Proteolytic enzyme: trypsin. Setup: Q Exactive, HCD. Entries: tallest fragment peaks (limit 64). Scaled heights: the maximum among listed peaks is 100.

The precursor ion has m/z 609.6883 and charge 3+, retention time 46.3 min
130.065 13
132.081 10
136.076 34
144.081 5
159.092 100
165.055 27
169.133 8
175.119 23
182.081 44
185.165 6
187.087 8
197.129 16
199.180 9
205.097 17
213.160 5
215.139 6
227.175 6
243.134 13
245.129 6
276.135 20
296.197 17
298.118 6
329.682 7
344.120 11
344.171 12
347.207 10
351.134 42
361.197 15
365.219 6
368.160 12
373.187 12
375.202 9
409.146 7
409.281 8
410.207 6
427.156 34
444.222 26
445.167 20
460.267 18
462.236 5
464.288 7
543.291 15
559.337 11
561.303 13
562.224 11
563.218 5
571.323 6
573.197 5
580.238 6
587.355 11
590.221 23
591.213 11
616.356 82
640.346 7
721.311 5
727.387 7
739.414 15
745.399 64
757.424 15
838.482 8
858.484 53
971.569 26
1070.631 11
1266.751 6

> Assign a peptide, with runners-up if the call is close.
* FGAVSVPVVILEGVVWR (0.99)

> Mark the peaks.
159.09 immonium W; 169.13 int(VP-CO); 175.12 y1; 185.17 int(VI-CO); 187.09 b2-H2O; 197.13 int(VP); 199.18 int(IL-CO); 205.10 b2; 213.16 int(VI); 215.14 int(LE-CO); 227.18 int(IL); 243.13 int(LE); 276.14 b3; 296.20 int(VPV); 344.17 y2-NH3; 347.21 a4; 361.20 y2; 375.20 b4; 409.28 int(PVVI); 444.22 b5-H2O; 460.27 y3; 462.24 b5; 543.29 b6-H2O; 559.34 y4; 561.30 b6; 616.36 y5; 640.35 b7-H2O; 727.39 y6-H2O; 739.41 b8-H2O; 745.40 y6; 757.42 b8; 838.48 b9-H2O; 858.48 y7; 971.57 y8; 1070.63 y9; 1266.75 y11

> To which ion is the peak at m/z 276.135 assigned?
Ion b3 is the peak at m/z 276.135: the first 3 residues (FGA), charge 1+.

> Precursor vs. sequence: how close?
m/z calculated: 609.6891. Resulting error: -1.3 ppm.

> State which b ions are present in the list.
b2, b3, b4, b5, b6 and b8.